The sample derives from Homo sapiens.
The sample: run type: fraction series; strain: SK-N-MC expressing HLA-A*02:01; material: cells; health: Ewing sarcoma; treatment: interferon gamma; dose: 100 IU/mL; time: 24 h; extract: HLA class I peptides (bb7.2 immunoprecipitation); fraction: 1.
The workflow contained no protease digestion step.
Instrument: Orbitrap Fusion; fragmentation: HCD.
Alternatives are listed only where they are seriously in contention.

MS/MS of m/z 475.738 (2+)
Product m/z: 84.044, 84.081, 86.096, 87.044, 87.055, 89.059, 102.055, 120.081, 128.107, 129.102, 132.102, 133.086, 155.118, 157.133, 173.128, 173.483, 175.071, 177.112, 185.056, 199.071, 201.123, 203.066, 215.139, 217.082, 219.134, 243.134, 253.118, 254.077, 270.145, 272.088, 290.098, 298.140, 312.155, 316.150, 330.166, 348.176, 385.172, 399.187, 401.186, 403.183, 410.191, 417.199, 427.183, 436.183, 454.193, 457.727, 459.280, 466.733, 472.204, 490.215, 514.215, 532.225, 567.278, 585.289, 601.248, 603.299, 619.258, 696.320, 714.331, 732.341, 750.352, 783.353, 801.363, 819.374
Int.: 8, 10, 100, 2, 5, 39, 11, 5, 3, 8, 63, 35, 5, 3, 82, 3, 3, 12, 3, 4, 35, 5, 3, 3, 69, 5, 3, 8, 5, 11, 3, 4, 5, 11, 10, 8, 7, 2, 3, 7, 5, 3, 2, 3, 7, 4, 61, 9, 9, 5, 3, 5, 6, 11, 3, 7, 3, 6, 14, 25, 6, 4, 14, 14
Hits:
1. SLDSSIESL | weak
2. DSLSSLESL | weak
Identified fragments, assuming the first:
- y(1), 132.102
- y(2), 219.134
- y(3), 348.176
- y(7), 750.352
- b(2), 201.123
- b(3), 316.150
- b(4), 403.183
- b(5), 490.215
- b(6), 603.299
- b(7), 732.341
- b(8), 819.374
- y(3)-18, 330.166
- b(3)-18, 298.140
- b(4)-18, 385.172
- b(5)-18, 472.204
- b(6)-18, 585.289
- b(7)-18, 714.331
- b(8)-18, 801.363
- a(2), 173.128
- p-18^2, 466.733
- internal-SS, 175.071
- internal-DS-18, 185.056
- internal-ES-18, 199.071
- internal-DS, 203.066
- internal-IE-28, 215.139
- internal-ES, 217.082
- internal-IE, 243.134
- internal-DSS-18, 272.088
- internal-DSS, 290.098
- internal-SSIE, 417.199
- imm(E-18), 84.044
- imm(L/I), 86.096
- imm(E), 102.055